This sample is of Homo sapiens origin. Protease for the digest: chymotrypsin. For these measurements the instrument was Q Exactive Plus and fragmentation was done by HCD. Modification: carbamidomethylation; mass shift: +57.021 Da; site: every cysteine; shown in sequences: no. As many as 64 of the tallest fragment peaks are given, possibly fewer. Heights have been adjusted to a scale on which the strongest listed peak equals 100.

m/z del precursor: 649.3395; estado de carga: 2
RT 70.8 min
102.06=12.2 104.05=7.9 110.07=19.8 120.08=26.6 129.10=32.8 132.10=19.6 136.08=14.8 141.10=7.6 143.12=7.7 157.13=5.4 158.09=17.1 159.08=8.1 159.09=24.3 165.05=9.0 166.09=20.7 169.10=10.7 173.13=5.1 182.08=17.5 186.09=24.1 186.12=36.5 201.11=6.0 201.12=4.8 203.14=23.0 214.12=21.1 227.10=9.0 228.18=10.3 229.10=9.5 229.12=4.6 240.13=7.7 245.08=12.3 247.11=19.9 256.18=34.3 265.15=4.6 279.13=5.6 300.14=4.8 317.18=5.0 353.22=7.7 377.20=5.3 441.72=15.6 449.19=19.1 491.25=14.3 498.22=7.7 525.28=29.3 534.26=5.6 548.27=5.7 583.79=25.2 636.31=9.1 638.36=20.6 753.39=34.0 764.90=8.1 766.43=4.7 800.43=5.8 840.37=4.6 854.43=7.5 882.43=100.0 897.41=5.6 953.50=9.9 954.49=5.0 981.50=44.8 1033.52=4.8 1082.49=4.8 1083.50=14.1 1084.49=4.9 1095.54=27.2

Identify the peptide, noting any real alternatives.
RVPGDIDEVNAL
Est. probability: 0.99

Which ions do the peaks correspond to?
132.10 (y1), 203.14 (y2), 317.18 (y3), 256.18 (b2), 525.28 (b5), 638.36 (b6), 753.39 (b7), 377.20 (b7++), 882.43 (b8), 441.72 (b8++), 981.50 (b9), 491.25 (b9++), 1095.54 (b10), 548.27 (b10++), 583.79 (b11++), 228.18 (a2), 854.43 (a8), 953.50 (a9), 158.09 (internal NA-CO), 186.09 (internal NA), 186.12 (internal VN-CO), 201.12 (internal DI-CO), 214.12 (internal VN), 229.12 (internal DI), 245.08 (internal DE), 498.22 (internal PGDID), 102.06 (immonium E)